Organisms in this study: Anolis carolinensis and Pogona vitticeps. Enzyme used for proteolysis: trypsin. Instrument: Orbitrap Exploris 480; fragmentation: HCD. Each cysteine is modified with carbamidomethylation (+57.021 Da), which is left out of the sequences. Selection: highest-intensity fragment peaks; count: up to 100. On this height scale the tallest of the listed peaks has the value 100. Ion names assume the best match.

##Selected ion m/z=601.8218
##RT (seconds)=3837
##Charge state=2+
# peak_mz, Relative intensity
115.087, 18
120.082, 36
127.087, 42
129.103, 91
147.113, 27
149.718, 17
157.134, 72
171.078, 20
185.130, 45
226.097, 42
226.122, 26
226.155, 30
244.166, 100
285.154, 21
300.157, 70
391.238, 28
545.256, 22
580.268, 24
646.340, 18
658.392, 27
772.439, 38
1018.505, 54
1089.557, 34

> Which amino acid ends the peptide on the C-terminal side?
Lysine (K)

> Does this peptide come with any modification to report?
No, there is none to report.

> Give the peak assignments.
147.113: y1, 244.166: y2, 391.238: y3, 658.392: y6, 772.439: y7, 1018.505: y9, 1089.557: y10, 185.130: b2, 300.157: b3, 129.103: y1-H2O, 226.155: y2-H2O, 157.134: a2, 120.082: imm. F

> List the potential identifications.
* LADMNGPIFPK (0.99)

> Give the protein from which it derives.
Tropomodulin-1 isoform X1 (TMOD1, A0A6J0TJ67, Pogona vitticeps), residues 343 to 353.

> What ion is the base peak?
m/z 244.166 is due to y2, that is, the last 2 residues (PK), charge 1+.

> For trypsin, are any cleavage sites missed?
None present.